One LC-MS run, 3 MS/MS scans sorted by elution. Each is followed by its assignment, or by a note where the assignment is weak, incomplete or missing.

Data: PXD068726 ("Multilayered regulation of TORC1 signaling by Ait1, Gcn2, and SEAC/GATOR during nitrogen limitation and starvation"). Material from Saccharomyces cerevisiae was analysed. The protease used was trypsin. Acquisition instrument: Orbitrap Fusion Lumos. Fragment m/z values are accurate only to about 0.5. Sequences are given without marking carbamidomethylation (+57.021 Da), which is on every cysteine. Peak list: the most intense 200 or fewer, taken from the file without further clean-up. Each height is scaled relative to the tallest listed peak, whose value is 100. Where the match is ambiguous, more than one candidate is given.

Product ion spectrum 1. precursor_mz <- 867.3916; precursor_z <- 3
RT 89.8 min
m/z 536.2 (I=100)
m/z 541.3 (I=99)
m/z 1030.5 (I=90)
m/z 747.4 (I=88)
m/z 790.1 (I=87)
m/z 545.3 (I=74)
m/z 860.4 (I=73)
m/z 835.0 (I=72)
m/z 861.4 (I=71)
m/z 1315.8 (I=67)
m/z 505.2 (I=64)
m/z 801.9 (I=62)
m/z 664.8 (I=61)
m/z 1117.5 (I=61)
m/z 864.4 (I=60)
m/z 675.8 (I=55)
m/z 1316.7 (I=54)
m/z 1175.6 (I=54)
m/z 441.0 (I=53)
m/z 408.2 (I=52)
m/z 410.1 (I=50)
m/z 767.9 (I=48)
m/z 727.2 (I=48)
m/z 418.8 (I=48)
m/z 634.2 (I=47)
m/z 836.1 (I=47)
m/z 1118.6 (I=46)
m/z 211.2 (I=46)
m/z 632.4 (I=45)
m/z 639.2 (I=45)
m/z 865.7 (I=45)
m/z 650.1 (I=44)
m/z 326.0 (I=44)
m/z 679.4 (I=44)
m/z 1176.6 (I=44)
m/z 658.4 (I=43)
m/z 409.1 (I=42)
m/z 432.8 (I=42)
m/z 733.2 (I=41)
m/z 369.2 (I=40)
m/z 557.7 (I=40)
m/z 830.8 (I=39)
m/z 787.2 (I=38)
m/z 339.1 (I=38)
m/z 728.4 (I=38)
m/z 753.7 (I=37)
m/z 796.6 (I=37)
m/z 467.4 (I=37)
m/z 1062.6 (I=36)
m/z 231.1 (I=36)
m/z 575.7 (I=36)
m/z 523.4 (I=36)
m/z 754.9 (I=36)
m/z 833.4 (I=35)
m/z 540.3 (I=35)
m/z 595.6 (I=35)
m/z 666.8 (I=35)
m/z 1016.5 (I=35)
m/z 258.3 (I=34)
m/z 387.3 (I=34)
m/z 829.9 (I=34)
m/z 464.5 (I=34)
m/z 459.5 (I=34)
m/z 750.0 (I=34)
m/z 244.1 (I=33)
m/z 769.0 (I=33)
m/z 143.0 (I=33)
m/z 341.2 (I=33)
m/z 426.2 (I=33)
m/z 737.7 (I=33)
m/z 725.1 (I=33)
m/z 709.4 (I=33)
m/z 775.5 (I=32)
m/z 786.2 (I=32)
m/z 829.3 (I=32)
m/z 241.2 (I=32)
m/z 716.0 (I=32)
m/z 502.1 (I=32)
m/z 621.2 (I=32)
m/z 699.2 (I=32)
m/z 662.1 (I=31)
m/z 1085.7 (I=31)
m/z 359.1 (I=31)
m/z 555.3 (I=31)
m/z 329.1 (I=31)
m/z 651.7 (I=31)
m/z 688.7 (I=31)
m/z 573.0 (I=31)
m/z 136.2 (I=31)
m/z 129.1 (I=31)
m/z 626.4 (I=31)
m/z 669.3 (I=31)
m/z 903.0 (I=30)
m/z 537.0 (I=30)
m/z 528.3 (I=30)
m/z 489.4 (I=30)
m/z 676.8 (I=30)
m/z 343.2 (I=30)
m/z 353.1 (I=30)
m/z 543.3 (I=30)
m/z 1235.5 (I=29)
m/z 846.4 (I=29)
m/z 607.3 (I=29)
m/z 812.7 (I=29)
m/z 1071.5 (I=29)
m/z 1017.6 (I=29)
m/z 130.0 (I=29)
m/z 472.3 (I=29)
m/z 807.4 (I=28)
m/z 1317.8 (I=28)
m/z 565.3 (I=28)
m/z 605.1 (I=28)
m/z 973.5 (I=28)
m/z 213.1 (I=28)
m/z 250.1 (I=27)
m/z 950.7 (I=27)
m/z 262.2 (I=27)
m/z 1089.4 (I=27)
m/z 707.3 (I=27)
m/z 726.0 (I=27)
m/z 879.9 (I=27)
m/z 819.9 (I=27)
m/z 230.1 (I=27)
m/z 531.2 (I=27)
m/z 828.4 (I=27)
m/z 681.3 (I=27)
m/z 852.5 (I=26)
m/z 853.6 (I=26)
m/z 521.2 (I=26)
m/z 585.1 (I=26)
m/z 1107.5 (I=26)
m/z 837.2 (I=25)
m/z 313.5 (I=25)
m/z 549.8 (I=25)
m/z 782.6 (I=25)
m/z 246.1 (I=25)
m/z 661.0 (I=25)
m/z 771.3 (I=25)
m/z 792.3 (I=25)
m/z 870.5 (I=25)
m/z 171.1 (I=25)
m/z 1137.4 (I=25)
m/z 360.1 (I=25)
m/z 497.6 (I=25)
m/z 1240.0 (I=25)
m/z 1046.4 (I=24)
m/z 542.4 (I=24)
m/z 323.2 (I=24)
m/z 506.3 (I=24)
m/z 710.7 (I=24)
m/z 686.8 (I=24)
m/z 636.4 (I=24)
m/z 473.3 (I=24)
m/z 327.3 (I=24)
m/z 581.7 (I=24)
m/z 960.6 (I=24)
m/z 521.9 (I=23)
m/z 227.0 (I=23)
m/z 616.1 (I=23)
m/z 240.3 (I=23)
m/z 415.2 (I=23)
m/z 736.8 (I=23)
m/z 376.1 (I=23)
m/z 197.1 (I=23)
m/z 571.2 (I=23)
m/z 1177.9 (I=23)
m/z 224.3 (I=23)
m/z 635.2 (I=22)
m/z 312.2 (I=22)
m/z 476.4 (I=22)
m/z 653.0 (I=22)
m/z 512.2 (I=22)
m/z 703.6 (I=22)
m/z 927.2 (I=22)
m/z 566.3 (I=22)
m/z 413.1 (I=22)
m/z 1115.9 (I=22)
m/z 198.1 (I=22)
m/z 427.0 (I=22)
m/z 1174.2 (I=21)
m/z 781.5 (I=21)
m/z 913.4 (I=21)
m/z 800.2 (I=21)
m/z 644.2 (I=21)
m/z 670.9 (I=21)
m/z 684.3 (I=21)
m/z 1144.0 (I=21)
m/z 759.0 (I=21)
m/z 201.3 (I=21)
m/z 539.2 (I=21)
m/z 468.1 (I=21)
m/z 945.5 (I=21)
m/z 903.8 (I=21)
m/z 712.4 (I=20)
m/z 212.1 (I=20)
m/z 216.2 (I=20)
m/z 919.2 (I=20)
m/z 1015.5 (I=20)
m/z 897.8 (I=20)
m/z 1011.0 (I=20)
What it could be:
1) RTAPDVSHS(ph)SS(ph)PTSGILIEENSR (confidence 0.55)
2) RTAPDVSHSS(ph)S(ph)PTSGILIEENSR (confidence 0.20)
3) RTAPDVSHS(ph)S(ph)SPTSGILIEENSR (confidence 0.10)
The fragments leave the site open.
Matched peaks, assuming the first: a1 at 129.1, a2 at 230.1, b3 at 329.1, y3 at 376.1, b4 at 426.2, y4 at 505.2, y4 13C at 506.3, b5 at 541.3, b5 13C at 542.4, y5 at 634.2, y5 13C at 635.2, y12²⁺ at 658.4, y6 at 747.4, precursor-H3PO4³⁺ at 835.0, b8-H2O at 846.4, y7 at 860.4, b8 at 864.4, y8 at 973.5, y9 at 1030.5, y10 at 1117.5, y10 13C at 1118.6

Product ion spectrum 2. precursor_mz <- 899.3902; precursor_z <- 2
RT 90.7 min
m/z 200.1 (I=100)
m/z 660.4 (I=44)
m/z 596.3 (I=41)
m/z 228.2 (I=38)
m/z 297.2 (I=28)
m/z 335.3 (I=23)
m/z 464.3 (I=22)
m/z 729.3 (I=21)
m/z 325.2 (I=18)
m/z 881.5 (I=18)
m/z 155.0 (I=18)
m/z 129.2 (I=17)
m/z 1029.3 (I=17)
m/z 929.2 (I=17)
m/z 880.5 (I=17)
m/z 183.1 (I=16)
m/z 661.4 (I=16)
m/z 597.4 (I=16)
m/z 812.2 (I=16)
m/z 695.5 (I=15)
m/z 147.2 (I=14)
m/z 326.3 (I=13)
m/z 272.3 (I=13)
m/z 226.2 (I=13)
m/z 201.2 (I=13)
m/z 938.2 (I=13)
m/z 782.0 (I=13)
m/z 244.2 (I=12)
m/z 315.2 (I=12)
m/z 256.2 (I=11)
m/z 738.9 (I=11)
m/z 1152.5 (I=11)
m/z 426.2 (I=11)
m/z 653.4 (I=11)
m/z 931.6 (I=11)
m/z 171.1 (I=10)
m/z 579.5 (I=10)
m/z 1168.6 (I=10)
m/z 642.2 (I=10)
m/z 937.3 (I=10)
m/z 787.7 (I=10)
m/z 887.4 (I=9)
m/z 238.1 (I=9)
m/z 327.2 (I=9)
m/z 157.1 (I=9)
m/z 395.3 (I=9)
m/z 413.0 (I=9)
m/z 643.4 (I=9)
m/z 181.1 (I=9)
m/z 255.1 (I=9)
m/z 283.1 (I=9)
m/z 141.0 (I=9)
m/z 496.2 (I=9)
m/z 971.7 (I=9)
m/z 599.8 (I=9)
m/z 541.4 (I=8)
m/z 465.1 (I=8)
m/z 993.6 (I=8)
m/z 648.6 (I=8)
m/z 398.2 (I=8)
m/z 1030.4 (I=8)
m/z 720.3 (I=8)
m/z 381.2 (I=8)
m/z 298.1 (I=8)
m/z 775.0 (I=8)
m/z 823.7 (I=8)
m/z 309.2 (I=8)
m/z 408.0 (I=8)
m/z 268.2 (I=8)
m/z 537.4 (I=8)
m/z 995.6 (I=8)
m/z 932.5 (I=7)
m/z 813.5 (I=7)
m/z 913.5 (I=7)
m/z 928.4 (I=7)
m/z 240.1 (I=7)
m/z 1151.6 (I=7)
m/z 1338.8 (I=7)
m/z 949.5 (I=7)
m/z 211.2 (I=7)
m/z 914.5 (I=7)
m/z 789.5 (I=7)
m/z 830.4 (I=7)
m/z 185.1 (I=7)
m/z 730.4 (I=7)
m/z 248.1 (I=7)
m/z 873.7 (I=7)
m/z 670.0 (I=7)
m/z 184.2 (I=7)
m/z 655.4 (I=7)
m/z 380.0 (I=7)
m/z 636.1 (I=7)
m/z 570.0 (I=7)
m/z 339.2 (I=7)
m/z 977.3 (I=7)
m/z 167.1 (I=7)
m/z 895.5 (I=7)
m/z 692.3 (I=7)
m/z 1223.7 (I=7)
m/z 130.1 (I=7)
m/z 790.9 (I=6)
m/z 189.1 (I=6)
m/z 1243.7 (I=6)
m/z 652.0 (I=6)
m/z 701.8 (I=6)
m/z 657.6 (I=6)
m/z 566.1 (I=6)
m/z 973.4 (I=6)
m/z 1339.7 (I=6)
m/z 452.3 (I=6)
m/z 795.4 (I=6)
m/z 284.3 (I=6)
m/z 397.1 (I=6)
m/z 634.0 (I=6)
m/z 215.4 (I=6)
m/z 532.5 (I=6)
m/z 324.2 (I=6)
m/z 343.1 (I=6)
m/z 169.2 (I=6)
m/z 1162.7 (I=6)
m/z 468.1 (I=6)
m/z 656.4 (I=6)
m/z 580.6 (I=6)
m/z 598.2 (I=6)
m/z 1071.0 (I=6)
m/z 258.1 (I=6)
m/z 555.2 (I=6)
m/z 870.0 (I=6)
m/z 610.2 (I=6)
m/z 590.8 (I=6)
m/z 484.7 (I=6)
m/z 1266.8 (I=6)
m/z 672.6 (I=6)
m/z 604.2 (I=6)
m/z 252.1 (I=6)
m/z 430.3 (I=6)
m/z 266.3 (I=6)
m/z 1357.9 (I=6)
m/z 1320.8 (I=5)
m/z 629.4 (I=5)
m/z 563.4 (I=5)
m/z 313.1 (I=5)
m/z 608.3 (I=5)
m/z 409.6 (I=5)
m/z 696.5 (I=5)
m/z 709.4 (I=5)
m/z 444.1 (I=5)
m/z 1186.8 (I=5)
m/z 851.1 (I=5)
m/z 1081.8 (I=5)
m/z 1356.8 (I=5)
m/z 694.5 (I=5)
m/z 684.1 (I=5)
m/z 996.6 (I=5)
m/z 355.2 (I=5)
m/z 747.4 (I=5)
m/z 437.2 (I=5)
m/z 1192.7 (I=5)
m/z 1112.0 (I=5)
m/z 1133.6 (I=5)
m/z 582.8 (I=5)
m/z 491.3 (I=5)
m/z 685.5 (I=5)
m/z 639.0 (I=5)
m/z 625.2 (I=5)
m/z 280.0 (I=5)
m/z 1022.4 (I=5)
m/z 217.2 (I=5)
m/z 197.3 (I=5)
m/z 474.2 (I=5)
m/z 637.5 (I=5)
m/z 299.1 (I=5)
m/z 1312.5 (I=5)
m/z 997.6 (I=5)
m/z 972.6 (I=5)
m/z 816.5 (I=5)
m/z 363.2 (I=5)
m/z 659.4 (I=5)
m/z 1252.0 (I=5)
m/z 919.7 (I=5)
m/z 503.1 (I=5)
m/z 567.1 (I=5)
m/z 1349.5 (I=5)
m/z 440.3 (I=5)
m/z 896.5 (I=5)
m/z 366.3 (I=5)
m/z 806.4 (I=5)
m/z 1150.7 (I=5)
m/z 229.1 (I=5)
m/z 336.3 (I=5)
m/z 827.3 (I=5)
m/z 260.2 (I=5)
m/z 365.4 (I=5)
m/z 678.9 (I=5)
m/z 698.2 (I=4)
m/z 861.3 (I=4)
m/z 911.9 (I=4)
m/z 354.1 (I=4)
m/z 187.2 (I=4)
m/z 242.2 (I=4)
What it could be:
1) NIST(ph)SSVTTS(ph)PVESTK (confidence 0.30)
2) NIS(ph)TSSVTTS(ph)PVESTK (confidence 0.25)
3) NISTSS(ph)VTTS(ph)PVESTK (confidence 0.20)
4) NISTS(ph)SVTTS(ph)PVESTK (confidence 0.15)
The fragments leave the site open.
Matched peaks, assuming the first: y1-H2O at 129.2, y1 at 147.2, a2 at 200.1, b2 at 228.2, y2 at 248.1, b3-H2O at 297.2, b3 at 315.2, y3 at 335.3, b4-H3PO4 at 398.2, y4 at 464.3, y4 13C at 465.1, b4 at 496.2, a5 at 555.2, y5 at 563.4, a6 at 642.2, y6 at 660.4, y6 13C at 661.4, y7-H3PO4 at 729.3, y7-H3PO4 13C at 730.4, y7 at 827.3, y8-H3PO4 at 830.4, y8 at 928.4, y9-H3PO4 at 931.6, y9-H3PO4 13C at 932.5

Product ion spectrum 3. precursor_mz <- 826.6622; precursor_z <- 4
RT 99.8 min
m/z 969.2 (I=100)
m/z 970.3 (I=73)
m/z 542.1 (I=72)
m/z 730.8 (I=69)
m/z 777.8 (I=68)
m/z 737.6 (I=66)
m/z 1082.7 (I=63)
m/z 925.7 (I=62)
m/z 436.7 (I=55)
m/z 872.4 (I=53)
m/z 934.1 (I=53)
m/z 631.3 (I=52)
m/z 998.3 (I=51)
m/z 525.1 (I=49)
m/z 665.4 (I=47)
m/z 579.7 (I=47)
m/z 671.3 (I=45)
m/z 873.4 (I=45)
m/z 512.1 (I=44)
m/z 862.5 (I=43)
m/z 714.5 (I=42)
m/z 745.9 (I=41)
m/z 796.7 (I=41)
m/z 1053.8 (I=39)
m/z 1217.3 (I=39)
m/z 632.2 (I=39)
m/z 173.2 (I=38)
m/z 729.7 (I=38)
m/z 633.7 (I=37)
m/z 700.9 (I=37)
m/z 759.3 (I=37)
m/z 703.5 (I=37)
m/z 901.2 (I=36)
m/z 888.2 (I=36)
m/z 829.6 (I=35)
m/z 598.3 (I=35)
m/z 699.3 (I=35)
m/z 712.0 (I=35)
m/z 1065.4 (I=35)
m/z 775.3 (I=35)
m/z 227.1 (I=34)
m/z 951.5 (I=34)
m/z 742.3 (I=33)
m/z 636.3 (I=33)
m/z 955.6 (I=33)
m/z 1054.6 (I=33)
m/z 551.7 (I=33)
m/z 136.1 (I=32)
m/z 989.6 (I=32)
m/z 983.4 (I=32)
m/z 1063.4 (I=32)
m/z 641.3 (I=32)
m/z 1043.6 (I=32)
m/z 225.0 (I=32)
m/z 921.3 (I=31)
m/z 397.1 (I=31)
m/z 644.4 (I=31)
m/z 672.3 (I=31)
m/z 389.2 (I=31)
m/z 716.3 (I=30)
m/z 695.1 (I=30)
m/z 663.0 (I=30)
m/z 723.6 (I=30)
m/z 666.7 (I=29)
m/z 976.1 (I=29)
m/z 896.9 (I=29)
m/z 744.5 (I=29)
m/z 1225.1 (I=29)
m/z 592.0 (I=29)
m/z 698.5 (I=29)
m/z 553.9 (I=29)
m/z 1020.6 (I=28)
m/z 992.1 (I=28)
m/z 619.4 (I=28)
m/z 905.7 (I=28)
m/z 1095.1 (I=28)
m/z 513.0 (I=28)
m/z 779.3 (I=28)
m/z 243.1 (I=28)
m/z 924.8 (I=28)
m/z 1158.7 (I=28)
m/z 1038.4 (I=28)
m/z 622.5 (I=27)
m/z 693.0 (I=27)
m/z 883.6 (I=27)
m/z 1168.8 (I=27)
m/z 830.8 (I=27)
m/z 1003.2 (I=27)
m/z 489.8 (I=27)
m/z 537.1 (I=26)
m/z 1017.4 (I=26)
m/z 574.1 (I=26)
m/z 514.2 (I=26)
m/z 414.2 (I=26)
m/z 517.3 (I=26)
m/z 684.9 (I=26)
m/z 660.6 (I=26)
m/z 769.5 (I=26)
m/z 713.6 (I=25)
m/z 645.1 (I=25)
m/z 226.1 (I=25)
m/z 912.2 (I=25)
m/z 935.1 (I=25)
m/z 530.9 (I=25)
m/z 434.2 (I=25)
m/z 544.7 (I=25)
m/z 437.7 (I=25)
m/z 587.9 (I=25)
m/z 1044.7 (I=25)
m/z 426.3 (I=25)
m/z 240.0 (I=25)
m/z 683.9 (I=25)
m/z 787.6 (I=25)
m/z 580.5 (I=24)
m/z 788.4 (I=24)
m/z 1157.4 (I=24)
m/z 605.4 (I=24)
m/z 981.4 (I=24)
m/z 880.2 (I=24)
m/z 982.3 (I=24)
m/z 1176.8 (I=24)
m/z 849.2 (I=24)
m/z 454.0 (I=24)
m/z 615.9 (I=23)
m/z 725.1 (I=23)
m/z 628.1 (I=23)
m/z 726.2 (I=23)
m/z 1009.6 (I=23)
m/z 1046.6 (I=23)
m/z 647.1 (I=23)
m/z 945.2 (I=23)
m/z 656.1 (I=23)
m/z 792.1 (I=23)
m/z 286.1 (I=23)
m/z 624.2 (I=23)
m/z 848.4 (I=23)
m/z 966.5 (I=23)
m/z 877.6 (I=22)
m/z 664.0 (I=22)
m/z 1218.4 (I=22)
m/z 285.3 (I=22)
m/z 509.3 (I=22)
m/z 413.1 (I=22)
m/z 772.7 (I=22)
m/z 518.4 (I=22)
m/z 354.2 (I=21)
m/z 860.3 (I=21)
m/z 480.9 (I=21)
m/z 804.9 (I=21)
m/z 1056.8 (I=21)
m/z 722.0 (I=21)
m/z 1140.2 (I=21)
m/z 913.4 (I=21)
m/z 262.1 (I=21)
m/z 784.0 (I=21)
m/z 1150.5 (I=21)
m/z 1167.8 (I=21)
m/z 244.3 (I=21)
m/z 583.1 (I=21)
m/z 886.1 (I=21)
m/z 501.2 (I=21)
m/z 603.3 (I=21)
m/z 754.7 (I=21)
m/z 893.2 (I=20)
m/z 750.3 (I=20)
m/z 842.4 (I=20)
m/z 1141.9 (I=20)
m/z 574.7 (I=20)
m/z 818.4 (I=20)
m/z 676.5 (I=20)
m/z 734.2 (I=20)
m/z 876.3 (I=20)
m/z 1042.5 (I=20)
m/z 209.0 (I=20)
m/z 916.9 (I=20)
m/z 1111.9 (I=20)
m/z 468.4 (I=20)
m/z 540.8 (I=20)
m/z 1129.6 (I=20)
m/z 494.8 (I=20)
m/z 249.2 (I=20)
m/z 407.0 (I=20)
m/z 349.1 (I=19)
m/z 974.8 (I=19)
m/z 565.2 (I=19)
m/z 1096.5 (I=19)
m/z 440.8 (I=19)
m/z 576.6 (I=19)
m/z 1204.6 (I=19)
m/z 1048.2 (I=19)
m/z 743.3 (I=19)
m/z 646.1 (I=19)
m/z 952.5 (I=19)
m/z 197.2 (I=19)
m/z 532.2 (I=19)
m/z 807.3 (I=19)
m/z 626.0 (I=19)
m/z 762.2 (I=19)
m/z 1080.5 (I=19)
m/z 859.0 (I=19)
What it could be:
1) SLSHSGLDDGLEQGLNRS(ph)LSGLDLQNQNKK (confidence 0.75)
2) SLSHSGLDDGLEQGLNRSLS(ph)GLDLQNQNKK (confidence 0.20)
The fragments leave the site open.
Matched peaks, assuming the first: y3 at 389.2, b5 at 512.1, y4 at 517.3, y5 at 631.3, y6 at 759.3, y7 at 872.4, b9 at 912.2, y17²⁺ at 983.4